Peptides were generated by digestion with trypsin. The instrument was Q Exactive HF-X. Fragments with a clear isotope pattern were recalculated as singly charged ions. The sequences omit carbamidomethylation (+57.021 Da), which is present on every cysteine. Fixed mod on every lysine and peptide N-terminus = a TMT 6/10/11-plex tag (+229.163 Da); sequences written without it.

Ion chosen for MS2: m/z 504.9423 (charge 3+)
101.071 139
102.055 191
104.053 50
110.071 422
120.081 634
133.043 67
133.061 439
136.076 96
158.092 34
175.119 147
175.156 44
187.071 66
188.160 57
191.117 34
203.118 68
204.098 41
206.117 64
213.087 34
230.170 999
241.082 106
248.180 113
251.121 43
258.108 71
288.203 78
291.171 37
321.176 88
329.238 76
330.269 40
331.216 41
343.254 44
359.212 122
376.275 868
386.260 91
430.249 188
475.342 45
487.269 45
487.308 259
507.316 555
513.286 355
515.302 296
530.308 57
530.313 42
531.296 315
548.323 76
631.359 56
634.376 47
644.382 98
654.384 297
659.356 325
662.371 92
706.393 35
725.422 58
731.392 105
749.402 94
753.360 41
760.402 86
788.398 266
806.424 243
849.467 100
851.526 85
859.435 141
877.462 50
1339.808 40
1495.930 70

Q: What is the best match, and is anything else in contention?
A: EATQEAFMK
Match confidence: 99%

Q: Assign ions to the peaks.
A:
| m/z | ion |
|---|---|
| 230.170 | tag ion |
| 376.275 | y1+ |
| 120.081 | F immonium |
| 507.316 | y2+ |
| 513.286 | b3-H2O+ |
| 659.356 | b4+ |
| 531.296 | b3+ |
| 654.384 | y3+ |
| 788.398 | b5+ |
| 102.055 | E immonium |
| 430.249 | b2+ |
| 859.435 | b6+ |
| 101.071 | Q immonium |
| 359.212 | b1+ |
| 760.402 | a5+ |
| 258.108 | QE internal |
| 725.422 | y4+ |
| 631.359 | a4+ |
| 104.053 | M immonium |
| 331.216 | a1+ |

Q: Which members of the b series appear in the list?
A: b1, b2, b3, b4, b5 and b6.

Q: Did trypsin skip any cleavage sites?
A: No site was missed.

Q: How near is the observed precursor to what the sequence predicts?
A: The mass error is -0.6 ppm, as the calculated m/z is 504.9426.